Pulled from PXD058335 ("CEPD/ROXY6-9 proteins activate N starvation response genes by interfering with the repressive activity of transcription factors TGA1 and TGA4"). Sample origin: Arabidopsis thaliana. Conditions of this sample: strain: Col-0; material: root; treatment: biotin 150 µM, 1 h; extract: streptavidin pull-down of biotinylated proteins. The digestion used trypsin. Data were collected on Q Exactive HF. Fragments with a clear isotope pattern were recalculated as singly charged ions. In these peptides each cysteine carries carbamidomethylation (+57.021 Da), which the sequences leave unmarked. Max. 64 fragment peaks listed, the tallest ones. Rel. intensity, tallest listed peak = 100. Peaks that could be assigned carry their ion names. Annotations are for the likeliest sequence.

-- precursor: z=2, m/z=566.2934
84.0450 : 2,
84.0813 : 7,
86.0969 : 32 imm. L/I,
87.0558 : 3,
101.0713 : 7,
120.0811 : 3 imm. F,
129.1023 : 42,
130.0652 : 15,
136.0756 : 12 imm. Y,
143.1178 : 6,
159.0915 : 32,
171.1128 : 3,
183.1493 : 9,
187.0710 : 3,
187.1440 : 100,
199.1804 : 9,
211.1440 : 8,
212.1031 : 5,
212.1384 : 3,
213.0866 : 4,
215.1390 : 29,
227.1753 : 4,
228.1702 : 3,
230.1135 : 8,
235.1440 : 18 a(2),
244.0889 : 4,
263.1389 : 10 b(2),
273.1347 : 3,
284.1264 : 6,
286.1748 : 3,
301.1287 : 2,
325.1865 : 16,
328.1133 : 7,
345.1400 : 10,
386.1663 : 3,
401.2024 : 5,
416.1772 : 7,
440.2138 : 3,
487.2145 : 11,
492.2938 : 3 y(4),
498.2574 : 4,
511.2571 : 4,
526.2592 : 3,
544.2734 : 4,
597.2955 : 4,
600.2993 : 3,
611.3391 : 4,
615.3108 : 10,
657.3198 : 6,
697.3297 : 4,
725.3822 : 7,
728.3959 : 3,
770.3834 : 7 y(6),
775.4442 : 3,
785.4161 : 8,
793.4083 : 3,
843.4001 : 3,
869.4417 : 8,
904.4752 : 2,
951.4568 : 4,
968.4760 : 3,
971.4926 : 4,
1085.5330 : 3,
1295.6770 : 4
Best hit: VYVYDGLFR - probable, 95%
Chemical formula: C55H78N12O14; Error: -3.4 ppm; Bonds covered: 3 of 8; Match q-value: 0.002; Precursor neutral mass: 1130.572 Da